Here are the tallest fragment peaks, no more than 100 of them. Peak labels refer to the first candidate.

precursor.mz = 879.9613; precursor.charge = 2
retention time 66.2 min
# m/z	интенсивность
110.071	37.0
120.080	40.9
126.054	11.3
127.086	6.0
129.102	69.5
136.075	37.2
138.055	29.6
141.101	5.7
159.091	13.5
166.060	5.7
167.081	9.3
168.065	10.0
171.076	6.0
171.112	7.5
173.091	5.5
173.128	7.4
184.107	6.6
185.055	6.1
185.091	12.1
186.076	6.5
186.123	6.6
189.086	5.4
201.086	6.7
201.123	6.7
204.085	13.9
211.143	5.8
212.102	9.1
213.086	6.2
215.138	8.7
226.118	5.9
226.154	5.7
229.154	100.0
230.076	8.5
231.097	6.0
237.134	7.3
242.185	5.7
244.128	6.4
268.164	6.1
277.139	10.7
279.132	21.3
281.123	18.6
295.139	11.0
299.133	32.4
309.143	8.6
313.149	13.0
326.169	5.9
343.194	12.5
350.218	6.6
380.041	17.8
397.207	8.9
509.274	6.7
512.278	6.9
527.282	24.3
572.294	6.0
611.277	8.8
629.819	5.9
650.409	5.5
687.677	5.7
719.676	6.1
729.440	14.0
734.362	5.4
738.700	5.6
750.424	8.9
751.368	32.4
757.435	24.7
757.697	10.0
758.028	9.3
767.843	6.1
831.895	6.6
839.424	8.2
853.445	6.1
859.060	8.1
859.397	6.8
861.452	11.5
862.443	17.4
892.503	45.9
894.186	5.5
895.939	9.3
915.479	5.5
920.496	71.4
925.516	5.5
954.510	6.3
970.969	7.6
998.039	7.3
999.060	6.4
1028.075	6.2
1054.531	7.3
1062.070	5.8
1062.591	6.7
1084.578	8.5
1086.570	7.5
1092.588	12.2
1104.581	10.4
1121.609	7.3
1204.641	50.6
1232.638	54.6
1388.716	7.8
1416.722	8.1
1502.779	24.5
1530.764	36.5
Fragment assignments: immonium Y (136.075) | immonium W (159.091) | y2-18 (211.143) | y2 (229.154) | internal PSN-18 (281.123) | internal PSQ-18 (295.139) | internal PSN (299.133) | internal PSQ (313.149) | y3-17 (326.169) | b8^2 (509.274) | y5 (527.282) | internal PSQPSN (611.277) | a6 (729.440) | b6 (757.435) | y8 (839.424) | a7 (892.503) | b7 (920.496) | b9-18 (1086.570) | b9 (1104.581) | a10 (1204.641) | b10 (1232.638) | b12 (1416.722) | a13 (1502.779) | b13 (1530.764)
Sequence: WRSLTLYPSQPSNPL (prob. 99%)
Mods: none
Mass error: -1.1 ppm
Share of listed intensity explained: 45%
Organism: Homo sapiens
Residues whose order the peaks leave open: W1-L6, P11-S12, P14-L15

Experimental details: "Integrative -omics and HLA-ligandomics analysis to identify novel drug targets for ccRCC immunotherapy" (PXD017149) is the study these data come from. Sample: Homo sapiens. Conditions of this sample: material: tumor tissue; clinical group: clear cell renal cell carcinoma; extract: HLA class II peptides (Tü39 and L243 immunoprecipitation). Keep in mind that nobody digested this sample with a protease before measuring it. Tandem mass spectra were obtained on LTQ Orbitrap by means of HCD fragmentation.